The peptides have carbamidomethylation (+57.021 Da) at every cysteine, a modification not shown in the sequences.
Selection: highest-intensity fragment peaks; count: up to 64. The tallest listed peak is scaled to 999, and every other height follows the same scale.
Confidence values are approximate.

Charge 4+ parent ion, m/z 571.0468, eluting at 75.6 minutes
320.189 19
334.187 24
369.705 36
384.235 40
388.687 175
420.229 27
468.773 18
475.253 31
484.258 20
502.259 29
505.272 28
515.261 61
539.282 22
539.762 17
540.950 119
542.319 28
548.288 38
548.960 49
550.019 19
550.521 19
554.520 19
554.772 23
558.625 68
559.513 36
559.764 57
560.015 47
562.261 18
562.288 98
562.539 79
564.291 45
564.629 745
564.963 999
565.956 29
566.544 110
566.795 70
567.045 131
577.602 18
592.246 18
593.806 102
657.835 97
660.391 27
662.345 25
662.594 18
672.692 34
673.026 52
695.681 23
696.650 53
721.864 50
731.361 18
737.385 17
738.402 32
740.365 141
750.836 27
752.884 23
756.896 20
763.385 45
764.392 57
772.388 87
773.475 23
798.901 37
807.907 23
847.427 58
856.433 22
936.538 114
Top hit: RVQWPATQQGMLVERPCPK
Confidence in the match: strong, 90%
Molecular formula: C99H161N31O27S2; Intensity explained: 25%; Bond coverage: 7 of 18; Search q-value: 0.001; From protein: Adhesion G protein-coupled receptor L1 (Adgrl1, Q80TR1); Residues: 482-500; Taxon: Mus musculus; Measured neutral mass: 2280.158 Da
What each peak is:
320.189 19 unknown
334.187 24 b5 2+
369.705 36 b6 2+
384.235 40 b3
388.687 175 unknown
420.229 27 b7 2+
468.773 18 unknown
475.253 31 b8-H2O 2+
484.258 20 b8 2+
502.259 29 unknown
505.272 28 unknown
515.261 61 y13 3+
539.282 22 b9-H2O 2+
539.762 17 unknown
540.950 119 unknown
542.319 28 unknown
548.288 38 b9 2+
548.960 49 unknown
550.019 19 unknown
550.521 19 unknown
554.520 19 unknown
554.772 23 unknown
558.625 68 unknown
559.513 36 unknown
559.764 57 unknown
560.015 47 unknown
562.261 18 unknown
562.288 98 unknown
562.539 79 unknown
564.291 45 unknown
564.629 745 unknown
564.963 999 unknown
565.956 29 unknown
566.544 110 p-H2O 4+
566.795 70 p-NH3 4+
567.045 131 p-NH3 4+ isotope
577.602 18 unknown
592.246 18 unknown
593.806 102 y10 2+
657.835 97 y11 2+
660.391 27 unknown
662.345 25 unknown
662.594 18 unknown
672.692 34 unknown
673.026 52 unknown
695.681 23 unknown
696.650 53 unknown
721.864 50 y12 2+
731.361 18 unknown
737.385 17 unknown
738.402 32 b6
740.365 141 unknown
750.836 27 unknown
752.884 23 unknown
756.896 20 unknown
763.385 45 y13-H2O 2+
764.392 57 unknown
772.388 87 y13 2+
773.475 23 unknown
798.901 37 y14-H2O 2+
807.907 23 y14 2+
847.427 58 y15-H2O 2+
856.433 22 y15 2+
936.538 114 unknown

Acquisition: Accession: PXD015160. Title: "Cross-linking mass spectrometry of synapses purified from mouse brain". The sample comes from Mus musculus. Cross-linking mass spectrometry of mouse hippocampal synaptosomes cross-linked with DSSO to map synaptic protein complexes. Three biologically independent replicates were analysed, each fractionated by strong cation exchange. The sample: material: hippocampal synaptosomes; treatment: DSSO cross-linking. Proteolytic enzyme: trypsin. How were the spectra acquired? On LTQ Orbitrap, using CID.